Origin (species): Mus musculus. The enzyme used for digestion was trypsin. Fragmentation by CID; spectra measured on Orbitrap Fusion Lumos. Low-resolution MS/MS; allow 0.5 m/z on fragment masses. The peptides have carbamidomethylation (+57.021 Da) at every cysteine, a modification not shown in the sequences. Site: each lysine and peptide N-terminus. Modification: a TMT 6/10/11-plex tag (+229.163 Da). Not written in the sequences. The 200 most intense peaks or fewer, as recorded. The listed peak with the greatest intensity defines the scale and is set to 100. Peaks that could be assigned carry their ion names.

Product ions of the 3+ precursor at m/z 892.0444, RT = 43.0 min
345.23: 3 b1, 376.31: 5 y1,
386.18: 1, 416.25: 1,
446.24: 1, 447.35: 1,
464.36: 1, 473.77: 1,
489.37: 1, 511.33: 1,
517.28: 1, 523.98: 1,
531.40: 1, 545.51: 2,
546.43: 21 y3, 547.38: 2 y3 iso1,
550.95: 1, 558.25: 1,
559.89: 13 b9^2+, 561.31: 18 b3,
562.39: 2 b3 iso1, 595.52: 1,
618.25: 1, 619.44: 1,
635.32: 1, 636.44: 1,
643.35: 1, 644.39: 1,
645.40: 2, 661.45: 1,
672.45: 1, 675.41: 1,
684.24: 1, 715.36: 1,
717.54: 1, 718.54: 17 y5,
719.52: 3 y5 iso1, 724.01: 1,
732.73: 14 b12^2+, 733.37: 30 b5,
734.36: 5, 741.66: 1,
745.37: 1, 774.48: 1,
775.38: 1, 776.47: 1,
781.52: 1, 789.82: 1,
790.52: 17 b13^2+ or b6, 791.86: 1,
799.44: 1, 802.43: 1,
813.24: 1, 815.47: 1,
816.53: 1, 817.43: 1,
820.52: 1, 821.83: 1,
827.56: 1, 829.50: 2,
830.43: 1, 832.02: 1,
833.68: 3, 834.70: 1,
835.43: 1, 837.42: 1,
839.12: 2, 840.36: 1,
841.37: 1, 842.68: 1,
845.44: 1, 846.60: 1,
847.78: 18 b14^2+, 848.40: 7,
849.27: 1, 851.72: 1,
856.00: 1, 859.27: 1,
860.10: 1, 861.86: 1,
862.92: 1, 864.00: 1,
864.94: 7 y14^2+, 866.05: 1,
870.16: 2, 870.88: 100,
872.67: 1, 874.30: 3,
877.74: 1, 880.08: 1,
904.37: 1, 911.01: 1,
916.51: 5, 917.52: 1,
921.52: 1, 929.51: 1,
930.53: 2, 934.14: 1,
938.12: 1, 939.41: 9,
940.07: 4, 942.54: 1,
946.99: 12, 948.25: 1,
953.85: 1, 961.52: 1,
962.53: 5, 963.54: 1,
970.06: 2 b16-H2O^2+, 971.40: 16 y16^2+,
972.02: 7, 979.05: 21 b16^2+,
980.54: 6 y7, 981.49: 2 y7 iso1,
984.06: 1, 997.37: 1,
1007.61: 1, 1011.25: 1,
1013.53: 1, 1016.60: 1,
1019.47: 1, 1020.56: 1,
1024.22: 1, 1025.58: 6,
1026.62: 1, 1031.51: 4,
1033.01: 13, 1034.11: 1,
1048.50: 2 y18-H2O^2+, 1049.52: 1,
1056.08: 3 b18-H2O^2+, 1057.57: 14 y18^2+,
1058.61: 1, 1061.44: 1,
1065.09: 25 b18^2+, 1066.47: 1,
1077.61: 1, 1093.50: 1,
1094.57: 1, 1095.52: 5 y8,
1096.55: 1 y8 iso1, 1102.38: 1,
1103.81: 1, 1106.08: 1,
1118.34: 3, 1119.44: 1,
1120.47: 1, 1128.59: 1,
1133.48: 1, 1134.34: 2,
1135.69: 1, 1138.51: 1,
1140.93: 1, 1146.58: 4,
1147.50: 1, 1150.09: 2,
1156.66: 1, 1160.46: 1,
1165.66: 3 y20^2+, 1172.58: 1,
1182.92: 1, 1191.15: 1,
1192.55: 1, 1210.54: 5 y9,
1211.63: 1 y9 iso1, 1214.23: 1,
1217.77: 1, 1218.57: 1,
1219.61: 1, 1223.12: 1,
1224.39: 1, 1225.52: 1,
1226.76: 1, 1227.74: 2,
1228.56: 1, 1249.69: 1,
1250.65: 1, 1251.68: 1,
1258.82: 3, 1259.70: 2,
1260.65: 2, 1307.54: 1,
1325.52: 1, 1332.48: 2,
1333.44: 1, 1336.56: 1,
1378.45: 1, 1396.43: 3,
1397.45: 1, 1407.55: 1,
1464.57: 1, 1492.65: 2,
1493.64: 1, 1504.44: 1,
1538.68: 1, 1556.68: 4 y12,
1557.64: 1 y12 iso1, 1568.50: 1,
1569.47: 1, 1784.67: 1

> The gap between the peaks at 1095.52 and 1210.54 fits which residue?
The peaks are 115.02 apart, matching aspartate (D) with residue mass 115.03.

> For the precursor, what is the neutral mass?
Computed: 2673.111 Da. Method: (m/z − 1.00728) × 3.

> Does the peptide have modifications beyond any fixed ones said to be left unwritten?
Yes. To be listed: oxidation on M15.

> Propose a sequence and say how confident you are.
DTDGDGRGDACDDDM(ox)DGDGIK
Confidence in the match: almost certain

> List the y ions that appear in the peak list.
y1, y3, y5, y7, y8, y9, y12, y14, y16, y18 and y20.

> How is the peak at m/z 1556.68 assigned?
Peak at m/z 1556.68, assigned y12: the last 12 residues (ACDDDMDGDGIK), charge 1+.